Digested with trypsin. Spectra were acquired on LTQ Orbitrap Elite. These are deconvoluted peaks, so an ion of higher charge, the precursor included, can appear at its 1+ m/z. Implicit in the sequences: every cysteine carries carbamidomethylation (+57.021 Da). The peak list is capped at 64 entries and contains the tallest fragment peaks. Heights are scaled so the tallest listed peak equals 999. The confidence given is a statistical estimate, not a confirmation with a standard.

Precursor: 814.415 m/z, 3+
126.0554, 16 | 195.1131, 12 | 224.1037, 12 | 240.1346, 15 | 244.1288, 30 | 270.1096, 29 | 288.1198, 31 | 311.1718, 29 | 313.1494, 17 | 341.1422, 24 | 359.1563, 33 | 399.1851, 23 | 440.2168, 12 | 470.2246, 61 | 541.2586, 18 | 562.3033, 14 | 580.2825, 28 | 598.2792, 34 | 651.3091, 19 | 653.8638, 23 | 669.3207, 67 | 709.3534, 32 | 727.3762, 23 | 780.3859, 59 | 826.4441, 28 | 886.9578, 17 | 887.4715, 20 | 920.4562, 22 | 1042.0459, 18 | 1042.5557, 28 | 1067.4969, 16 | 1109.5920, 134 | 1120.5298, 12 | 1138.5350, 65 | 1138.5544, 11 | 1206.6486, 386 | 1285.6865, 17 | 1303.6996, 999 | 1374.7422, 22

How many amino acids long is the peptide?
Residues: 25.

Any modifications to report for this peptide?
No, none to report.

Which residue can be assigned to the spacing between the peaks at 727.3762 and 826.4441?
Between the peaks lies a gap of 99.0679, matching valine (V), for which the residue mass is 99.0684.

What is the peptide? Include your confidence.
ESAAPAAAPTAEAPPPSVVTRPEPQ
How sure: 99%

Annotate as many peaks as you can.
195.1131 (int(PP)); 240.1346 (int(AAP)); 244.1288 (y2); 270.1096 (b3-H2O); 288.1198 (b3); 311.1718 (int(AAPA)); 341.1422 (b4-H2O); 359.1563 (b4); 399.1851 (int(PTAE)); 470.2246 (y4); 580.2825 (b7-H2O); 598.2792 (b7); 651.3091 (b8-H2O); 669.3207 (b8); 709.3534 (y6-H2O); 727.3762 (y6); 826.4441 (y7); 886.9578 (y17 2+); 920.4562 (b11-H2O); 1042.0459 (y21 2+); 1042.5557 (y21 2+ isotope); 1067.4969 (b12); 1109.5920 (y10); 1120.5298 (b13-H2O); 1138.5350 (b13); 1206.6486 (y11); 1285.6865 (y12-H2O); 1303.6996 (y12); 1374.7422 (y13)